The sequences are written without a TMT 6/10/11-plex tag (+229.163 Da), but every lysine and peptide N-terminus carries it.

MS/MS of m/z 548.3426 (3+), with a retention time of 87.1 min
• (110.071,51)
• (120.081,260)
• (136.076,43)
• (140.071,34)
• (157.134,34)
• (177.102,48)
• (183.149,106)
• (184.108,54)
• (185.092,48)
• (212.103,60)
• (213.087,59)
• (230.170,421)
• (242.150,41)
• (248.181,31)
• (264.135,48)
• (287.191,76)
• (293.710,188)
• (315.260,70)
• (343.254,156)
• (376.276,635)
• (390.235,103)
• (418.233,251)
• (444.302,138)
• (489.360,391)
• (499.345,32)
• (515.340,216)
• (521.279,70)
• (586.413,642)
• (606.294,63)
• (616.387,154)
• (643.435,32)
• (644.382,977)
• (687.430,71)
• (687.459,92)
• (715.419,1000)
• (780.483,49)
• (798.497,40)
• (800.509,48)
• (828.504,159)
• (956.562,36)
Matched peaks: 376.276 y1 +K, 489.360 y2 +L, 586.413 y3 +P, 293.710 y3++, 687.459 y4 +T, 343.254 b1 +L, 444.302 b2 +T, 515.340 b3 +A, 644.382 b4 +E, 715.419 b5 +A, 828.504 b6 +I, 956.562 b7 +Q, 798.497 y5-NH3, 315.260 a1, 616.387 a4, 800.509 a6, 242.150 int IQ, 230.170 cleaved tag
Suggested sequence: LTAEAIQTPLK
Chance of being right: 99%
PTMs: only the fixed ones
Formula: C69[13C]8H133N15[15N]2O21
Error: -0.7 ppm
Share of listed intensity explained: 77%
Bonds covered: 10 of 10
Protein: Borealin (CDCA8, Q53HL2)
Location: 99-109

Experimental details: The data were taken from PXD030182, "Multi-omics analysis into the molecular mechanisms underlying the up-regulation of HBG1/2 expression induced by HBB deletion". Sample from Homo sapiens. Sample details: strain: HUDEP2; material: cells; mixed conditions: wild type and HBB knockout. Proteolysis: trypsin. Setup: LTQ Orbitrap, HCD.